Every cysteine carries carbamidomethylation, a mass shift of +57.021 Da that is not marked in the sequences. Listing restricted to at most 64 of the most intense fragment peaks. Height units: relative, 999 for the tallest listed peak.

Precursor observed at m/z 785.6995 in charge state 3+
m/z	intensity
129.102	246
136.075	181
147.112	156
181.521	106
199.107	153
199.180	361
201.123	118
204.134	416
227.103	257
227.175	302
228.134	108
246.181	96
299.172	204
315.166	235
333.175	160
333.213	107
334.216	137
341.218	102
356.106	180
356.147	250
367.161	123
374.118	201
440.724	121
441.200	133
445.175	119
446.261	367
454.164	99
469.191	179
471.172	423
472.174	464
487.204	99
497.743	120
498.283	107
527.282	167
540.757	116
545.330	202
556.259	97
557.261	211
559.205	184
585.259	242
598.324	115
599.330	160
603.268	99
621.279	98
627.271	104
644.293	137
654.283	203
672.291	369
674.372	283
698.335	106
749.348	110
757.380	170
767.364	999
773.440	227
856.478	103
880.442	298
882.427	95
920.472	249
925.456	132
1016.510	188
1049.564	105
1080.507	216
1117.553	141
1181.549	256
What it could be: {"ILLNCGGGGTCATCM(ox)VEVLEGK": "99%"}
Molecular formula: C95H163N27O34S4
Precursor mass error: +1.2 ppm
Bonds covered: 11 of 21
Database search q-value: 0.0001
Protein match: Photosynthetic NDH subunit of subcomplex B 3 (KIW84_058175, A0A9D4X5N7)
Position in protein: 101-122
Species: Pisum sativum
Order not shown by the fragments: L3-A12
Fragment ions:
- 129.102: y1-H2O
- 147.112: y1
- 199.180: a2
- 204.134: y2
- 227.175: b2
- 315.166: y3-H2O
- 333.175: y3
- 341.218: int. LLN
- 446.261: y4
- 540.757: y9(2+)
- 545.330: y5
- 674.372: y6
- 773.440: y7
- 856.478: y8-CH4SO
- 920.472: y8
- 925.456: b10-H2O
- 1016.510: y9-CH4SO
- 1080.507: y9
- 1117.553: y10-CH4SO
- 1181.549: y10

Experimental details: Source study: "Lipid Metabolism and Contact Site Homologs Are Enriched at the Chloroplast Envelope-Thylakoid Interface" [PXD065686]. The biological source of the sample is Lathyrus oleraceus. The sample: material: chloroplast membrane fraction; extract: sucrose gradient membrane fraction, in-gel tryptic digest. The sample was digested using trypsin. Instrument | Orbitrap Eclipse.